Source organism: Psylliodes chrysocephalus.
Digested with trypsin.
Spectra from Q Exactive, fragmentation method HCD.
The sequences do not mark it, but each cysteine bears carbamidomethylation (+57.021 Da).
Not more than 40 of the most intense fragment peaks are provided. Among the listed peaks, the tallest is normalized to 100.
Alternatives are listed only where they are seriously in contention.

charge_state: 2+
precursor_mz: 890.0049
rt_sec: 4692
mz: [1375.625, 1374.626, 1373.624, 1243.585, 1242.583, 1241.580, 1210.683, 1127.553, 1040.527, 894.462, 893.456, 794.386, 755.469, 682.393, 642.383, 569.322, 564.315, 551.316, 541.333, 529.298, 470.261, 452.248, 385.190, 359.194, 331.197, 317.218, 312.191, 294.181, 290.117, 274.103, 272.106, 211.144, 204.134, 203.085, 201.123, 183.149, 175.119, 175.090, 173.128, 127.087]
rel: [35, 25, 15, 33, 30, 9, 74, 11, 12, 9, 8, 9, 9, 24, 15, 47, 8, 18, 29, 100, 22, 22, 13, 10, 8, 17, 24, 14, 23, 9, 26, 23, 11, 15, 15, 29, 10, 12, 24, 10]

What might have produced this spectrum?
PLTTGVPTAWLIPDIGK - firm, 99%

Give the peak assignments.
a2 183.15, y2 204.13, b2 211.14, b3-H2O 294.18, b3 312.19, y3 317.22, internal TTGV 359.19, b5-H2O 452.25, b5 470.26, y5 529.30, b6-H2O 551.32, y6 642.38, internal PTAWLI 682.39, y7 755.47, y11 1210.68

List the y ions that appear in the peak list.
y2, y3, y5, y6, y7 and y11.

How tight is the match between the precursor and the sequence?
The expected m/z is 890.0062, making the error -1.4 ppm.

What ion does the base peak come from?
The peak at m/z 529.298 is y5: the last 5 residues (PDIGK), charge 1+.